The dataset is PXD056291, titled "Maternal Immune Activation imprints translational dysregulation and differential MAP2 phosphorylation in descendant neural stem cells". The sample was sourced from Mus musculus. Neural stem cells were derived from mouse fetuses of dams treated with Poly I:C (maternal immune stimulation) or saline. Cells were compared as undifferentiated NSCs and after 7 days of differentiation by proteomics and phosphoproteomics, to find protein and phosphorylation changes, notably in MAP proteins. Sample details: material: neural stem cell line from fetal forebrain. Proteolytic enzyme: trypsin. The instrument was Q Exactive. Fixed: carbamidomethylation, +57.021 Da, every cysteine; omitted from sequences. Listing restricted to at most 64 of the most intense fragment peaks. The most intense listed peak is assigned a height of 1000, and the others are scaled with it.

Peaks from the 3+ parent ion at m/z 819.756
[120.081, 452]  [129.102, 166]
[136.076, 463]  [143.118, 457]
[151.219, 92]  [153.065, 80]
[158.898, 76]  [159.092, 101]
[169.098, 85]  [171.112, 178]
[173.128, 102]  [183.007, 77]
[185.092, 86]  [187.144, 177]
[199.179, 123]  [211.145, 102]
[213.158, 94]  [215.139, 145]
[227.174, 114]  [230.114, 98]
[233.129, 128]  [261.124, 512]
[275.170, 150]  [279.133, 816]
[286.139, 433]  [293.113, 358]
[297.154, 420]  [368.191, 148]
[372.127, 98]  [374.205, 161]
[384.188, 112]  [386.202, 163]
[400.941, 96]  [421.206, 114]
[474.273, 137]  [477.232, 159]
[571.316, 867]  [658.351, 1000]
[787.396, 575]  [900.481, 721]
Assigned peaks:
275.170  y3 +AGK
474.273  y5 +AQ
571.316  y6 +P
658.351  y7 +S
787.396  y8 +E
900.481  y9 +L
171.112  b2 +GL
286.139  b3 +D
129.102  y1-H2O
386.202  y4-NH3
143.118  a2
169.098  PA internal
185.092  SP internal
199.179  LL-CO internal
213.158  VI internal
227.174  LL internal
293.113  YE internal
297.154  PAQ internal
368.191  PAQA internal
384.188  SPAQ internal
421.206  YTGV internal
477.232  IYEA internal
136.076  immonium Y
Candidate sequences:
* GLDYYTGVIYEAVLLESPAQAGK [90%]
Formula: C113H173N25O36 | Calculated mass: 2456.2475 Da | Explained intensity: 68% | Bond coverage: 8 of 22 | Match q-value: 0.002 | Protein match: Histidine--tRNA ligase, mitochondrial (Hars2, Q99KK9) | Location: 327-349 | Protein's organism: Mus musculus | Precursor neutral mass: 2456.246 Da